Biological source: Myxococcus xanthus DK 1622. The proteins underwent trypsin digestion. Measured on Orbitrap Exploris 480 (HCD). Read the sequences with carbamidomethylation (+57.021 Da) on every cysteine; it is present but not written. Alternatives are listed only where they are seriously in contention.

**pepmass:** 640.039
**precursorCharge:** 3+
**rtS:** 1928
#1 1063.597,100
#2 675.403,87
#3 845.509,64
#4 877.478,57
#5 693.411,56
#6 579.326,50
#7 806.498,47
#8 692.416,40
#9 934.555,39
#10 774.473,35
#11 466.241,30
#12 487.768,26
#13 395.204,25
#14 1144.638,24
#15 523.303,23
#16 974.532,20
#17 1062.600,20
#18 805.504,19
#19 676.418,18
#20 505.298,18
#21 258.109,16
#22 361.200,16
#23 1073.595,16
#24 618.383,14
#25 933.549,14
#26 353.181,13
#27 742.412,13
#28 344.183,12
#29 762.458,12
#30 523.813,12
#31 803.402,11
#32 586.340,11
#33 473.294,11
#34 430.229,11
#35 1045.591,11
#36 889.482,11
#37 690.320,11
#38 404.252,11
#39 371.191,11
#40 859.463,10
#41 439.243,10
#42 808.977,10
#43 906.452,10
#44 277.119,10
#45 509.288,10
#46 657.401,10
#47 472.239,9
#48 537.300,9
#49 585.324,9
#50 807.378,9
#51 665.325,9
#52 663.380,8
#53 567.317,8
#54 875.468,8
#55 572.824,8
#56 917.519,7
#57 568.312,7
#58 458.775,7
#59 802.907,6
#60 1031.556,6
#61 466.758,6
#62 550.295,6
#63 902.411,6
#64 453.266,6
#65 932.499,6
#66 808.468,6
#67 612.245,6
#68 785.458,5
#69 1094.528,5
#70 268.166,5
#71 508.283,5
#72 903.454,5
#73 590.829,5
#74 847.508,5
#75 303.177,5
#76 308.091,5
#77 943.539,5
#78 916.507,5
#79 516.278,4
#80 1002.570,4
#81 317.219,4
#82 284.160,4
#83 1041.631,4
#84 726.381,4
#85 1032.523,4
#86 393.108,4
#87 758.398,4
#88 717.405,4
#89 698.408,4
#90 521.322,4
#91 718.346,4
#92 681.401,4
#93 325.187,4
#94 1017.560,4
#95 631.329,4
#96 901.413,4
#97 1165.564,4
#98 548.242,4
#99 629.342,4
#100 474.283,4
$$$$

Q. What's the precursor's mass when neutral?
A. In daltons, 1917.095, from (m/z − 1.00728) × 3.

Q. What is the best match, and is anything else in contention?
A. LVELHAVDPVAVGLTSLGK
P(correct): 99%

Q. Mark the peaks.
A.
317.219  y3
404.252  y4
505.298  y5
618.383  y6
675.403  y7
774.473  y8
845.509  y9
1041.631  y11
521.322  y11^2+
663.380  b6
762.458  b7
877.478  b8
439.243  b8^2+
974.532  b9
487.768  b9^2+
1073.595  b10
537.300  b10^2+
1144.638  b11
572.824  b11^2+
657.401  y7-18
859.463  b8-18
698.408  b14-18^2+
268.166  internal-PVA
Probable second peptide in the scan: TIEQLILAGYR, 2+, precursor 638.86. Ions: b3 344.183, y3 395.204, y4 466.241, b4 472.239, y5 579.326, b5 585.324, y8 933.549, y9 1062.600